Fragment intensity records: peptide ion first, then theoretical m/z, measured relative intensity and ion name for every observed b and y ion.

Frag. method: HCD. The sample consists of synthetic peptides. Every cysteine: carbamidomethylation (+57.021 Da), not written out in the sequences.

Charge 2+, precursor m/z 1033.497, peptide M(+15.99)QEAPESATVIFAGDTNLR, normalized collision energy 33
175.119 -- 58 "y1"
402.246 -- 6 "y3"
503.294 -- 31 "y4"
675.342 -- 18 "y6"
746.379 -- 17 "y7"
893.448 -- 49 "y8"
1006.532 -- 57 "y9"
1105.600 -- 22 "y10"
1206.648 -- 36 "y11"
1277.685 -- 23 "y12"
1364.717 -- 35 "y13"
1590.812 -- 100 "y15"
1661.849 -- 12 "y16"

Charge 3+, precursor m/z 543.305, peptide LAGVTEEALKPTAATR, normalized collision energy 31
175.119 -- 37 "y1"
185.128 -- 65 "b2"
242.150 -- 25 "b3"
260.148 -- 2 "y5++"
308.674 -- 9 "y6++"
341.218 -- 4 "b4"
418.241 -- 2 "y4"
464.782 -- 12 "y9++"
519.289 -- 1 "y5"
529.304 -- 14 "y10++"
571.309 -- 1 "b6"
593.825 -- 16 "y11++"
616.341 -- 100 "y6"
644.349 -- 64 "y12++"
693.883 -- 5 "y13++"
700.351 -- 3 "b7"
722.394 -- 96 "y14++"
727.398 -- 2 "b15++"
744.436 -- 42 "y7"
757.912 -- 55 "y15++"
771.388 -- 1 "b8"
857.520 -- 18 "y8"
928.557 -- 20 "y9"
1057.600 -- 16 "y10"
1186.643 -- 10 "y11"
1287.690 -- 2 "y12"

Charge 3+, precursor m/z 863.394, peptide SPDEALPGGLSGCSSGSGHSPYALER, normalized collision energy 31
175.119 -- 13 "y1"
185.092 -- 5 "b2"
209.126 -- 1 "y3++"
300.119 -- 11 "b3"
304.162 -- 4 "y2"
417.246 -- 4 "y3"
429.162 -- 13 "b4"
486.749 -- 1 "y8++"
488.283 -- 3 "y4"
500.199 -- 34 "b5"
515.259 -- 1 "y9++"
587.286 -- 2 "y11++"
613.283 -- 19 "b6"
630.802 -- 1 "y12++"
651.346 -- 2 "y5"
710.336 -- 1 "b7"
748.399 -- 19 "y6"
754.333 -- 1 "y14++"
782.844 -- 6 "y15++"
826.360 -- 9 "y16++"
835.431 -- 13 "y7"
882.902 -- 2 "y17++"
911.413 -- 3 "y18++"
937.463 -- 1 "b10"
939.924 -- 5 "y19++"
972.490 -- 4 "y8"
988.450 -- 100 "y20++"
1029.511 -- 3 "y9"
1044.992 -- 6 "y21++"
1080.511 -- 6 "y22++"
1081.516 -- 4 "b12"
1116.543 -- 1 "y10"
1173.565 -- 4 "y11"
1260.597 -- 3 "y12"
1328.579 -- 1 "b14"
1347.629 -- 2 "y13"
1472.632 -- 1 "b16"
1507.659 -- 2 "y14"
1559.664 -- 1 "b17"
1564.681 -- 4 "y15"
1651.713 -- 3 "y16"
1878.840 -- 1 "y19"
1975.893 -- 1 "y20"

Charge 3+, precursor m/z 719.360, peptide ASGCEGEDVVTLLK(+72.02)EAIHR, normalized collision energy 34
159.076 -- 24 "b2"
175.119 -- 48 "y1"
216.098 -- 3 "b3"
312.178 -- 30 "y2"
313.174 -- 4 "y5++"
413.233 -- 6 "y6++"
425.262 -- 18 "y3"
469.775 -- 8 "y7++"
496.299 -- 28 "y4"
576.840 -- 11 "y9++"
625.342 -- 54 "y5"
626.375 -- 4 "y10++"
675.909 -- 8 "y11++"
733.422 -- 13 "y12++"
797.944 -- 6 "y13++"
825.458 -- 87 "y6"
826.454 -- 68 "y14++"
890.976 -- 19 "y15++"
938.542 -- 88 "y7"
1051.626 -- 47 "y8"
1152.674 -- 100 "y9"
1251.742 -- 58 "y10"
1350.810 -- 13 "y11"
1465.837 -- 12 "y12"
1651.901 -- 4 "y14"

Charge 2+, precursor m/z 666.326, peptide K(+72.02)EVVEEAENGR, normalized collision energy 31
175.119 -- 92 "y1"
232.140 -- 7 "y2"
329.176 -- 32 "b5++"
330.166 -- 100 "b2"
338.156 -- 3 "y6++"
346.183 -- 11 "y3"
429.234 -- 97 "b3"
475.226 -- 14 "y4"
501.746 -- 3 "y9++"
528.303 -- 12 "b4"
546.263 -- 21 "y5"
675.306 -- 26 "y6"
804.348 -- 89 "y7"
903.417 -- 78 "y8"
986.468 -- 3 "b8"
1002.485 -- 100 "y9"
1131.528 -- 13 "y10"